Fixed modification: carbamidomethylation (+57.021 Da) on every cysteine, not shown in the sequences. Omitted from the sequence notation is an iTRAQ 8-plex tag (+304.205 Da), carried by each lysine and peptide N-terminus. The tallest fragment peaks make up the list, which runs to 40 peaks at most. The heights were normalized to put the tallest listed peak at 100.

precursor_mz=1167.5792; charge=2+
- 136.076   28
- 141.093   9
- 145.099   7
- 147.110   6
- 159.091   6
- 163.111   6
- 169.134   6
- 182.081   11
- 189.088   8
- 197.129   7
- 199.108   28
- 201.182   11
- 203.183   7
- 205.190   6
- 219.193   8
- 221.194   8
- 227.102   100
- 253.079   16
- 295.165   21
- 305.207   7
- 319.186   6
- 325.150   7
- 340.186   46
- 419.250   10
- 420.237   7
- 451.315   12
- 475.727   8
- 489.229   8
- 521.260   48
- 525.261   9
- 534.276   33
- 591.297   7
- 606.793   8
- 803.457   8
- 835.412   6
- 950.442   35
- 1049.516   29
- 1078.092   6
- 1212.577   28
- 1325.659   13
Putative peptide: NDGPFDVYISTSNVPELY, confident, 99%
Formula: C99[13C]7H156N23[15N]O35; Intensity explained: 72%; Backbone bonds with an ion: 11 of 17; Peptide ends: one end was not made by the enzyme; Order not fixed by the main ion series: P4-F5, S10-V14, P15-E16
Ion assignments: 182.08 is y1, 295.17 is y2, 521.26 is y4, 419.25 is b1, 534.28 is b2, 591.30 is b3, 835.41 is b5, 950.44 is b6, 1049.52 is b7, 1212.58 is b8, 1325.66 is b9, 169.13 is int. VP-CO, 189.09 is int. ST, 197.13 is int. VP, 199.11 is int. PE-CO, 227.10 is int. PE, 340.19 is int. PEL, 136.08 is immonium Y

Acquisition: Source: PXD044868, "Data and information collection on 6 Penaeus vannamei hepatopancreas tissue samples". In terms of species, the sample is from Penaeus vannamei. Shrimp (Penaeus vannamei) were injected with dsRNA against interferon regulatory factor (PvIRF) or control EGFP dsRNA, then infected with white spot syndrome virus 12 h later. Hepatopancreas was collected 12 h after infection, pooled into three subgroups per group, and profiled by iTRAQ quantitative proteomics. Recorded for this sample: material: hepatopancreas; treatment: white spot syndrome virus infection; time: 12 h post infection. Proteins were subjected to digestion with trypsin. The measurements were made on Q Exactive HF.